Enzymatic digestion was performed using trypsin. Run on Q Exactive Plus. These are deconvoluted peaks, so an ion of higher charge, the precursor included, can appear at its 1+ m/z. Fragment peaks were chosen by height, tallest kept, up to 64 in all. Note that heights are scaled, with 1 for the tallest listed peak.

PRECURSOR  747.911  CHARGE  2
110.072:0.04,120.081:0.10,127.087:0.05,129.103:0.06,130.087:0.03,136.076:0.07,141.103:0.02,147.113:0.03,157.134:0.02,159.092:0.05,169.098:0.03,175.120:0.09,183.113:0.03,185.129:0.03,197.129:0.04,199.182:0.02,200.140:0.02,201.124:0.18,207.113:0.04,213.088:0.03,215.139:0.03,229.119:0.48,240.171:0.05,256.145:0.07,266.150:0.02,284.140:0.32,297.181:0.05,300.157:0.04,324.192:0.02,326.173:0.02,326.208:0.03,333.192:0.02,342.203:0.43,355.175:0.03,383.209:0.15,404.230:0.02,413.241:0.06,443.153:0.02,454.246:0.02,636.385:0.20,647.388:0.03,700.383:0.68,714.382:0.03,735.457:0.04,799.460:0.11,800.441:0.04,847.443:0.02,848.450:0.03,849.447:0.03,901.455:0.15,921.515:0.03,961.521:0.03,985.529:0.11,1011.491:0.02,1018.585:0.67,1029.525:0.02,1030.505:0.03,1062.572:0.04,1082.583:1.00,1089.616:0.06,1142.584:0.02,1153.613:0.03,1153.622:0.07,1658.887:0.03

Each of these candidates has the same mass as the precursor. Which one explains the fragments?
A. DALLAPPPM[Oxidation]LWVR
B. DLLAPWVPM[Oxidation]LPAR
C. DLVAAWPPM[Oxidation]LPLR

Answer: B
Matched b and y ions by option: 4 for A, 8 for B and 2 for C.

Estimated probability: 99%
Peak annotations: y1 +R = 175.12, y6 = 700.38, y8 +WV = 985.53, y9 +P = 1082.58, y10 +A = 1153.62, b2 +DL = 229.12, b3 +L = 342.20, b4 +A = 413.24, y6-64 = 636.39, y7-64 = 735.46, y9-64 = 1018.59, y10-64 = 1089.62, b3-18 = 324.19, a2 = 201.12, int. AP-28 = 141.10, int. LA-28 = 157.13, int. AP = 169.10, int. LA = 185.13, int. VP = 197.13, int. PW-28 = 256.15, int. PW = 284.14, int. APW = 355.18, int. PWV = 383.21, int. APWV = 454.25, immonium W = 159.09